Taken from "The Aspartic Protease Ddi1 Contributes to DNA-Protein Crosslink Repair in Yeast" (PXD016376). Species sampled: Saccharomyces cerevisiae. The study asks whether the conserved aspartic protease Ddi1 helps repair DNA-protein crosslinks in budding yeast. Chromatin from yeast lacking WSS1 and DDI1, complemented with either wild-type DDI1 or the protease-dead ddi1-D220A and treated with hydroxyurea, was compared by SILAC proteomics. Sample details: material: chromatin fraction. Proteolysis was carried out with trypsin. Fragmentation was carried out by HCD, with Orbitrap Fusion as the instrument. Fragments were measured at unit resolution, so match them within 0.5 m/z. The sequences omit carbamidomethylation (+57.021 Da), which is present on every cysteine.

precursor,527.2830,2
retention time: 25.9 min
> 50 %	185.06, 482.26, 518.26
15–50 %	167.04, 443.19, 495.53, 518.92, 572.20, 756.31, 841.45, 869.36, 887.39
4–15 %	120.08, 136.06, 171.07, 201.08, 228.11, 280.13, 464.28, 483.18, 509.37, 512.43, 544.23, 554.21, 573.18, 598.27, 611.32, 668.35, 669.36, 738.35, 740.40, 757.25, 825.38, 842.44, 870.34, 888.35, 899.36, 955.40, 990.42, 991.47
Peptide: R[Label:13C(6)15N(4)]FEEPSLR[Label:13C(6)15N(4)]
Confidence in the match: 99%
Modifications: a heavy SILAC label on R1 and a heavy SILAC label on R8
Error: -0.3 ppm
Explained intensity: 72%
Bond coverage: 7 of 7
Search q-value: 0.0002
Protein's organism: Saccharomyces cerevisiae
Measured neutral mass: 1052.551 Da
Peak labels: Imm-F at 120.08 | y1-H2O at 167.04 | y1 at 185.06 | y2-H2O at 280.13 | b3 at 443.19 | y4-H2O at 464.28 | y4 at 482.26 | y4 isotope at 483.18 | p-H2O++ at 518.26 | a4 at 544.23 | b4-H2O at 554.21 | b4 at 572.20 | b4 isotope at 573.18 | y5 at 611.32 | b5 at 669.36 | b6-H2O at 738.35 | y6 at 740.40 | b6 at 756.31 | b6 isotope at 757.25 | a7 at 841.45 | b7 at 869.36 | y7 at 887.39 | y7 isotope at 888.35